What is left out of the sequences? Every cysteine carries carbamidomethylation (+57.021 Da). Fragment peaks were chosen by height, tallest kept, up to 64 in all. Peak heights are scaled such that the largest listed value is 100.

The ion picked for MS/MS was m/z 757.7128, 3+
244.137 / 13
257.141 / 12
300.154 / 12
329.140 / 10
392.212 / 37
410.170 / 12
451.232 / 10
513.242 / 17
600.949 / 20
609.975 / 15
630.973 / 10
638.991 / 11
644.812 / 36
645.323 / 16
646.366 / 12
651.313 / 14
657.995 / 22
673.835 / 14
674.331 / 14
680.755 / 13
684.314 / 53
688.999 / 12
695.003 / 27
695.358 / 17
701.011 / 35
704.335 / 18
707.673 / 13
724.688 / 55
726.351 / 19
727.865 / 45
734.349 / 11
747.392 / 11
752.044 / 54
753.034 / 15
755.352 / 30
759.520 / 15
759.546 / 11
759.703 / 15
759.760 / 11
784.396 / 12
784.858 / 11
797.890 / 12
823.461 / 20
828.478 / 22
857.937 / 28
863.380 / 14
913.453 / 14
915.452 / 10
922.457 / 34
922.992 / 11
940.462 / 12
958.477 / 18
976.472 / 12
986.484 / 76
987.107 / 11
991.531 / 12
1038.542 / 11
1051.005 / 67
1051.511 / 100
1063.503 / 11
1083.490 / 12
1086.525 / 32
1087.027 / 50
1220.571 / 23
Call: VAEGAEFIKDKAEQAYETGSK
Est. probability: 0.99
Alternative assignments: none close
Formula: C99H155N25O36; Calculated mass: 2270.1067 Da; Precursor mass error: +4.4 ppm; Intensity explained: 56%; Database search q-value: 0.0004; Order taken from the database: G4-A5, K9-K11, A12-Q14, Y16-E17, T18-K21
Annotated peaks:
- 300.154: b3
- 392.212: y4
- 657.995: y18 3+
- 684.314: y6
- 701.011: y19 3+
- 704.335: b7
- 724.688: y20 3+
- 727.865: y13 2+
- 752.044: prec-NH3 3+
- 755.352: y7
- 784.396: y14 2+
- 857.937: y15 2+
- 913.453: y16-H2O 2+
- 922.457: y16 2+
- 940.462: b17 2+
- 986.484: y18 2+
- 1051.005: y19 2+
- 1051.511: y19 2+ M+1
- 1083.490: y10
- 1086.525: y20 2+
- 1087.027: y20 2+ M+1
Probably mixed in: FFDQLECTQPTK (2+, m/z 757.36): b3 410.170, b5 651.313, y6 734.349, y8 976.472

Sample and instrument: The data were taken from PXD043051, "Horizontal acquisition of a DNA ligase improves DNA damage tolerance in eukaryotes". Material from Adineta vaga was analysed. Sample conditions: material: whole animal soluble protein extract. Protease used: trypsin. Data acquired on timsTOF Pro.